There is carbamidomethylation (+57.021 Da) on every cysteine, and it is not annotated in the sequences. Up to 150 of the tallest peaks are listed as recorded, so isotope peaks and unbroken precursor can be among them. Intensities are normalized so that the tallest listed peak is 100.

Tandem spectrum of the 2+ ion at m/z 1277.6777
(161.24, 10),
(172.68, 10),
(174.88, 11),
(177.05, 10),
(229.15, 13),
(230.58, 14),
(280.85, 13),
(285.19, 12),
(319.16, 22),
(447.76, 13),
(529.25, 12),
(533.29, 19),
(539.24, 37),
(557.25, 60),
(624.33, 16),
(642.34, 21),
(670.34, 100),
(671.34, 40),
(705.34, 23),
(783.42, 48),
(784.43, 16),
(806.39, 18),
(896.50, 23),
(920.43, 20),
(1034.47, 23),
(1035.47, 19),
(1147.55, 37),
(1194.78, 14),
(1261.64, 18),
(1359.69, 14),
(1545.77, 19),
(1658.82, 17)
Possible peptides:
1. [+42.0106]-TLDQGLILLDAVILNNTGDTIDGK 90%
Elemental formula: C111H188N28O40
Calculated mass: 2553.3538 Da
Error: -5.1 ppm
Intensity explained: 75%
Bonds covered: 12 of 23
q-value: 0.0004
Organism: Flavobacterium johnsoniae
Order not fixed by the main ion series: T1-G5, D10-A11, V12-I13, N16-T17, G18-D19, T20-I21, D22-K24
Matched peaks: 229.15 -> a2, 319.16 -> y3, 533.29 -> y5, 539.24 -> b5-H2O, 557.25 -> b5, 642.34 -> a6, 670.34 -> b6, 671.34 -> b6 isotope, 705.34 -> y7, 783.42 -> b7, 784.43 -> b7 isotope, 896.50 -> b8, 920.43 -> y9, 1034.47 -> y10, 1035.47 -> y10 isotope, 1147.55 -> y11, 1359.69 -> y13, 1545.77 -> y15

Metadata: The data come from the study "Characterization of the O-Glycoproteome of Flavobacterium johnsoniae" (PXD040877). The sample derives from Flavobacterium johnsoniae UW101. Recorded for this sample: strain: UW101; material: soluble fraction; extract: SDS-PAGE gel bands, trypsin digest. Protease used: trypsin. The experiment used Orbitrap Fusion Lumos as its mass spectrometer.